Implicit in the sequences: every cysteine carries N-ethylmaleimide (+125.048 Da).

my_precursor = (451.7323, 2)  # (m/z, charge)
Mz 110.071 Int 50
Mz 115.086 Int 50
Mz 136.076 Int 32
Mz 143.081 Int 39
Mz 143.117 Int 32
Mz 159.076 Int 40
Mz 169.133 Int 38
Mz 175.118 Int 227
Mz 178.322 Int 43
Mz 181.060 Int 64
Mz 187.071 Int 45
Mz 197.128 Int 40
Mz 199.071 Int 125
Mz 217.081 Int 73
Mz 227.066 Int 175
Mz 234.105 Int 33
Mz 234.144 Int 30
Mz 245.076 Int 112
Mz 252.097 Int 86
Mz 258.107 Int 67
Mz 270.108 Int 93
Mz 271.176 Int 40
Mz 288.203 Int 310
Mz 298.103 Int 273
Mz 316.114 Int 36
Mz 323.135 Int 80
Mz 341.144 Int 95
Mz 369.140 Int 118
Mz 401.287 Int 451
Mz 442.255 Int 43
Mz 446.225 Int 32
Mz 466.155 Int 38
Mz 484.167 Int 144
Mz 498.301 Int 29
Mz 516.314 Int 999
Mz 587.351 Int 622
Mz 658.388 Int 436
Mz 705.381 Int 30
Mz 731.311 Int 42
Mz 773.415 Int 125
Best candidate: EDAADILR (very strong, 99%)
PTMs: none; Backbone bonds with an ion: 7 of 7; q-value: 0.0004
Fragment annotation: 115.086 = int. AA-CO, 143.081 = int. AA, 159.076 = int. DA-CO, 175.118 = y1, 187.071 = int. DA, 217.081 = a2, 227.066 = b2-H2O, 245.076 = b2, 258.107 = int. DAA, 271.176 = y2-NH3, 288.203 = y2, 298.103 = b3-H2O, 316.114 = b3, 369.140 = b4-H2O, 401.287 = y3, 484.167 = b5-H2O, 498.301 = y4-H2O, 516.314 = y4, 587.351 = y5, 658.388 = y6, 773.415 = y7

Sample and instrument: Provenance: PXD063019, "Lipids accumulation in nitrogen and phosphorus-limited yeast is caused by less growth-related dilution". Organisms in this study: Yarrowia lipolytica and Rhodotorula toruloides. Experimental condition: strain: IFO0880; material: cells; method: label-free data-dependent acquisition, Orbitrap Fusion Lumos. Proteolysis was carried out with trypsin. Peptides were fragmented with HCD.